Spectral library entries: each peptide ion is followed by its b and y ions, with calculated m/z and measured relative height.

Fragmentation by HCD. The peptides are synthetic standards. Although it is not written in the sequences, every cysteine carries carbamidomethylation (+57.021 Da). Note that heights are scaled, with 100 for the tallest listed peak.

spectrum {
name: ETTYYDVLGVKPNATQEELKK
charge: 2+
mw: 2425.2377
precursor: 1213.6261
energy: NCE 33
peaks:
147.113 13 = y(1)
231.098 18 = b(2)
275.208 30 = y(2)
332.145 26 = b(3)
388.292 17 = y(3)
495.209 23 = b(4)
517.334 14 = y(4)
646.377 11 = y(5)
658.272 11 = b(5)
773.299 25 = b(6)
872.367 12 = b(7)
1157.616 100 = y(10)
1285.711 60 = y(11)
1441.801 48 = y(13)
1554.885 25 = y(14)
}

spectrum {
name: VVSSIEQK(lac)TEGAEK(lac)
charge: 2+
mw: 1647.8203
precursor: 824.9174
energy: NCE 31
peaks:
199.144 100 = b(2)
219.134 2 = y(1)
286.176 16 = b(3)
373.208 11 = b(4)
453.724 3 = y(7)(2+)
486.292 7 = b(5)
582.275 4 = y(9)(2+)
605.278 20 = y(5)
615.335 2 = b(6)
638.817 2 = y(10)(2+)
706.325 62 = y(6)
743.393 1 = b(7)
775.383 3 = y(13)(2+)
906.441 38 = y(7)
943.509 9 = b(8)
1034.500 25 = y(8)
1163.543 58 = y(9)
1276.627 25 = y(10)
1363.659 10 = y(11)
1450.691 67 = y(12)
}

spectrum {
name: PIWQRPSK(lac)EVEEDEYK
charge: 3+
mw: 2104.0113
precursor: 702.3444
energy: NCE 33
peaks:
147.113 20 = y(1)
211.144 22 = b(2)
310.176 32 = y(2)
341.195 2 = b(5)(2+)
397.223 2 = b(3)
439.219 8 = y(3)
533.296 2 = b(8)(2+)
554.246 7 = y(4)
597.817 6 = b(9)(2+)
647.351 3 = b(10)(2+)
681.383 2 = b(5)
683.288 7 = y(5)
711.872 2 = b(11)(2+)
712.825 2 = y(11)(2+)
790.876 6 = y(12)(2+)
812.331 9 = y(6)
833.907 3 = b(13)(2+)
854.905 14 = y(13)(2+)
911.399 6 = y(7)
947.945 100 = y(14)(2+)
1004.487 25 = y(15)(2+)
1040.442 3 = y(8)
1065.584 1 = b(8)
1194.627 4 = b(9)
1240.558 2 = y(9)
1293.695 2 = b(10)
1424.643 6 = y(11)
}